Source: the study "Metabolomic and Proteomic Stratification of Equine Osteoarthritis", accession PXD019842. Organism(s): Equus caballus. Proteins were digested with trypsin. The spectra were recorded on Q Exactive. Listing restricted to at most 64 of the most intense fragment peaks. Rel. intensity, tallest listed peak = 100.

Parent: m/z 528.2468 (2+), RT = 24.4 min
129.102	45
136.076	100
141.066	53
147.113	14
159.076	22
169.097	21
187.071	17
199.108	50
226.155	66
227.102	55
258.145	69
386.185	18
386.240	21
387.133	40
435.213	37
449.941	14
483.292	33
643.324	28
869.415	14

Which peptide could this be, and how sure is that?
ADPEC(cam)PKPAA
Est. probability: 99%

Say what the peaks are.
a(2)	159.08
b(2)	187.07
y(3)	258.15
int. C(cam)PK	386.19
y(4)	386.24
int. PEC(cam)	387.13
y(8)²⁺	435.21
y(5)	483.29
y(6)	643.32
y(8)	869.42